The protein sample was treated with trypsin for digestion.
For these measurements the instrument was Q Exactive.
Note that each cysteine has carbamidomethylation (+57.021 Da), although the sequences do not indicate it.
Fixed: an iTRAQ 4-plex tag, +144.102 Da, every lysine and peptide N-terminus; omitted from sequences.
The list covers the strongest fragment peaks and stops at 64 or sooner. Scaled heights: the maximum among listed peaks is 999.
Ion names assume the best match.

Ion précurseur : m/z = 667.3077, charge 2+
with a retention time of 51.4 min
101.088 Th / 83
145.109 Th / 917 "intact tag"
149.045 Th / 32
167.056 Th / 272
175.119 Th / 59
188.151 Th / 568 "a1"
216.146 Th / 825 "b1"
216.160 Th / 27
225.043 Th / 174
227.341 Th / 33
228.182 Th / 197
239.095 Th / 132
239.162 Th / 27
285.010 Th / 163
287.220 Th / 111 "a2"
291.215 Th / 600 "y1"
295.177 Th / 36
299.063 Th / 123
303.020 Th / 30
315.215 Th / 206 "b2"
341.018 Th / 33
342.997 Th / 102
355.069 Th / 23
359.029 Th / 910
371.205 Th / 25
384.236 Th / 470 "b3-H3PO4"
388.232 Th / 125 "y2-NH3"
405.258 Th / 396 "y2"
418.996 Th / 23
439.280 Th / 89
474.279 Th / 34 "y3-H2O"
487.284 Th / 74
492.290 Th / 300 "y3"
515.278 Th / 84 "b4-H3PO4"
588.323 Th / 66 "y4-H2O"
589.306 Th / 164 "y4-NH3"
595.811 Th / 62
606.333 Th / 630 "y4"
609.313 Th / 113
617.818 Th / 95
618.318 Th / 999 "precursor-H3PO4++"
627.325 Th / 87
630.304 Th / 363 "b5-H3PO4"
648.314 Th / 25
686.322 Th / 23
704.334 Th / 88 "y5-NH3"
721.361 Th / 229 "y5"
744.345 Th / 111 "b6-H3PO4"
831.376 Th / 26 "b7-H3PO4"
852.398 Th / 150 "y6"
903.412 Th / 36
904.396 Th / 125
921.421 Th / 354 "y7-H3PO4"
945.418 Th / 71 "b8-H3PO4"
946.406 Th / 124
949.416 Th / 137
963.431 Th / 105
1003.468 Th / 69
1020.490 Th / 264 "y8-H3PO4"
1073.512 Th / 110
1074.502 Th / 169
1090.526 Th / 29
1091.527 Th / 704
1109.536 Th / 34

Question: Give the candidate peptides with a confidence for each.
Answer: {"AVS[+79.9663]MDNSNK": "99%"}

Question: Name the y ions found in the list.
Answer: y1, y2, y3, y4, y5 and y6.

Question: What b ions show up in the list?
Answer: b1 and b2.